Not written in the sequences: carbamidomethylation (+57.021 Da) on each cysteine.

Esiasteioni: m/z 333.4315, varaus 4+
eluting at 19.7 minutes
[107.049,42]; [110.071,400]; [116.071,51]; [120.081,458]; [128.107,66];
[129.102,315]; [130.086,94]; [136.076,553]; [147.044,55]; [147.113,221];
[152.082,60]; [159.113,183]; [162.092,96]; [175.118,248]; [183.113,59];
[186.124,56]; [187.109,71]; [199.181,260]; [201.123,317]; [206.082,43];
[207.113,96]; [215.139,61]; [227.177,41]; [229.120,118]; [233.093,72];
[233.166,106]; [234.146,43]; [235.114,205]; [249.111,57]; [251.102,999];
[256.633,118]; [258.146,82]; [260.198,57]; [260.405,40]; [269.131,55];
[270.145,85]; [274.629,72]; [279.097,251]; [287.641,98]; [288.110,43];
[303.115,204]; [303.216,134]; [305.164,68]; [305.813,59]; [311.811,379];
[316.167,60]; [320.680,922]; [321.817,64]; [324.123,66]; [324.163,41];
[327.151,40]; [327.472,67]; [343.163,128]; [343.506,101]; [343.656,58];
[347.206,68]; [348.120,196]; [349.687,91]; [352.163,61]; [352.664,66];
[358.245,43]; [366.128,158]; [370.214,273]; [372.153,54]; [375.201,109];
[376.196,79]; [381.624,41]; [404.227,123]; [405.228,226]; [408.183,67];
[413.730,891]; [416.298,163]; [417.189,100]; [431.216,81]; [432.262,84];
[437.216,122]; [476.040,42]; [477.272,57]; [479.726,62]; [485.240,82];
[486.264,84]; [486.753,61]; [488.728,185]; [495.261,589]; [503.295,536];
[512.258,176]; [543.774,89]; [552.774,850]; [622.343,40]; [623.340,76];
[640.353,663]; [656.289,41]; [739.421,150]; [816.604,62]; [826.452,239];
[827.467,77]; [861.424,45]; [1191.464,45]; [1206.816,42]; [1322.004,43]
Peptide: ILDYSVHAERK (prob. 0.99)
Formula: C59H95N17O18; Error: -5.4 ppm; Cleavages seen: 9 of 10; Source protein: Protein canopy homolog 4 (CNPY4, Q8N129); Precursor neutral mass: 1329.697 Da; Order not fixed by the main ion series: A8-E9
Peaks accounted for:
H immonium: 110.071
y1-H2O: 129.102
y1-NH3: 130.086
Y immonium: 136.076
y1: 147.113
internal SV-CO: 159.113
internal SV: 187.109
a2: 199.181
internal LD-CO: 201.123
b2: 227.177
internal LD: 229.120
internal YS-H2O: 233.093
internal YS: 251.102
internal DY: 279.097
y2: 303.216
y10^4: 305.164
y5^2: 320.680
internal DYS-H2O: 348.120
internal DYS: 366.128
y6^2: 370.214
y7^2: 413.730
internal VHAE: 437.216
y4-NH3: 486.264
y8-NH3^2: 486.753
y8^2: 495.261
y4: 503.295
y9-H2O^2: 543.774
y9^2: 552.774
y5-H2O: 622.343
y5: 640.353
y6: 739.421
y7: 826.452

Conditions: Taxon: Homo sapiens. The proteins had been digested by trypsin. These are HCD spectra.